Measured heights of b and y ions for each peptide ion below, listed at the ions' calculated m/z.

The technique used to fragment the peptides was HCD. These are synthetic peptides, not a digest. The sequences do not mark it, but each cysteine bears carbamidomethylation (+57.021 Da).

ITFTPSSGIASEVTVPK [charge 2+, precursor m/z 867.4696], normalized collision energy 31
147.113|0.04 y1
215.139|0.29 b2
244.166|0.58 y2
343.234|0.07 y3
362.207|0.05 b3
444.282|0.07 y4
463.255|0.16 b4
543.350|0.05 y5
636.346|0.47 y13^2
672.393|0.03 y6
686.870|0.12 y14^2
759.425|0.10 y7
830.462|0.21 y8
943.546|0.04 y9
1000.567|0.15 y10
1087.599|0.15 y11
1174.631|0.15 y12
1271.684|1.00 y13
1372.732|0.10 y14
1519.800|0.05 y15

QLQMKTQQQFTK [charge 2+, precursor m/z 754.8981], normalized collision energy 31
147.113|0.31 y1
242.150|0.48 b2
248.160|0.58 y2
370.208|0.47 b3
395.229|0.40 y3
493.758|0.04 b8^2
501.249|0.04 b4
504.777|0.05 y8^2
523.287|0.15 y4
570.298|0.06 y9^2
634.327|0.36 y10^2
651.346|0.26 y5
690.869|0.30 y11^2
779.405|0.17 y6
880.452|1.00 y7
986.509|0.04 b8
1008.547|0.63 y8
1139.588|0.68 y9
1261.636|0.05 b10
1267.646|0.42 y10

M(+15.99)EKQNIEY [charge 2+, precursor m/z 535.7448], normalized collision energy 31
182.081|0.75 y1
277.085|0.10 b2
311.124|0.06 y2
324.145|0.18 b5^2
380.687|0.09 b6^2
405.180|0.09 b3
533.239|0.16 b4
647.282|1.00 b5
760.366|0.42 b6
889.408|0.12 b7

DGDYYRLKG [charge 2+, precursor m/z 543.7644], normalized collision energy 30
173.056|0.51 b2
204.134|0.26 y2
288.083|0.97 b3
317.218|0.09 y3
318.695|0.01 y5^2
385.659|0.05 b6^2
400.227|0.69 y6^2
451.146|0.13 b4
457.740|0.40 y7^2
473.319|0.31 y4
486.251|1.00 y8^2
506.248|0.10 b8^2
614.209|0.02 b5
636.383|0.85 y5
770.310|0.28 b6
799.446|0.60 y6
883.394|0.34 b7
914.473|0.26 y7
971.495|0.04 y8

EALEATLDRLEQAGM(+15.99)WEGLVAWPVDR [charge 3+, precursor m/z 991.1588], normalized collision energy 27
175.119|0.16 y1
201.087|0.11 b2
290.146|0.05 y2
314.171|0.10 b3
389.214|0.04 y3
443.214|0.03 b4
478.272|0.06 y8^2
486.267|1.00 y4
514.251|0.04 b5
664.343|0.18 y11^2
672.346|0.55 y5
743.383|0.72 y6
749.381|0.10 b14^2
822.898|0.11 b15^2
842.452|0.42 y7
915.938|0.05 b16^2
955.536|0.07 y8
980.459|0.07 b17^2
999.511|0.03 b9
1008.970|0.12 b18^2
1012.557|0.58 y9
1065.033|0.04 y18^2
1065.512|0.10 b19^2
1112.595|0.12 b10
1115.046|0.03 b20^2
1122.547|0.04 y19^2
1141.600|0.23 y10
1229.613|0.10 y21^2
1241.637|0.13 b11
1243.605|0.08 b22^2
1265.131|0.03 y22^2
1327.679|0.13 y11
1329.653|0.09 y23^2
1369.696|0.15 b12
1440.733|0.18 b13
1497.754|0.06 b14
1644.790|0.11 b15